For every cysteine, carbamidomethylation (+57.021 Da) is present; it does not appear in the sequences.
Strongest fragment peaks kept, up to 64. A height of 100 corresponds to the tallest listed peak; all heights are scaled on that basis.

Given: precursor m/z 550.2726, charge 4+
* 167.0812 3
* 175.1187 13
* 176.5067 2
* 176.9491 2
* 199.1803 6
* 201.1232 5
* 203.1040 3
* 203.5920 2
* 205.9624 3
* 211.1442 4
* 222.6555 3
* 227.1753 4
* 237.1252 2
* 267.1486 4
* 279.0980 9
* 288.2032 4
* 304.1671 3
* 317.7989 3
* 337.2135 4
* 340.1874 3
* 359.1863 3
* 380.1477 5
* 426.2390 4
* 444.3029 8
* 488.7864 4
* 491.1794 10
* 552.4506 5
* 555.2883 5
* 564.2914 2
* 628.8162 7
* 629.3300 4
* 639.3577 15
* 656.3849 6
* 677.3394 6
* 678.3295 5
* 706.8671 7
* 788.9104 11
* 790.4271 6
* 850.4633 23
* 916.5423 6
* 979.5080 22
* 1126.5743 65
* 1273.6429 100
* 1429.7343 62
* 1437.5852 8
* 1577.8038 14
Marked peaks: 175.1187 = y1 +R; 444.3029 = y3 +LR; 222.6555 = y3²⁺; 656.3849 = y5 +PD; 850.4633 = y7 +GH; 979.5080 = y8 +E; 1126.5743 = y9 +F; 1273.6429 = y10 +F; 1429.7343 = y12 +GV; 788.9104 = y13²⁺ +F; 639.3577 = y5-NH3; 628.8162 = y10-NH3²⁺; 491.1794 = b4-H2O; 203.1040 = a2; 279.0980 = internal YD; 304.1671 = internal FGV; 380.1477 = internal TYD
Putative peptide: ETYDLFGVFFEGHPDLRR (confident)
Formula: C102H144N26O29
Theoretical neutral mass: 2197.0593 Da
Mass error: +0.9 ppm
Cleavages seen: 9 of 17
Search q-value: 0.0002
Protein: NADH dehydrogenase [ubiquinone] iron-sulfur protein 3, mitochondrial (ALI1, A0A1D8PJ73)
Taxon: Candida albicans
Measured neutral mass: 2197.061 Da
Residues whose order the peaks leave open: E1-L5, G7-V8, G12-H13, P14-D15, L16-R17

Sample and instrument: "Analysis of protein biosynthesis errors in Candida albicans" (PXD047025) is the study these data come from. The specimen is from Candida albicans. Recorded for this sample: strain: T0; genotype: wild type; material: cells; medium: YPD; time: exponential phase (OD 1.0-1.5). Cleavage enzyme: trypsin. What were the spectra measured on? Q Exactive.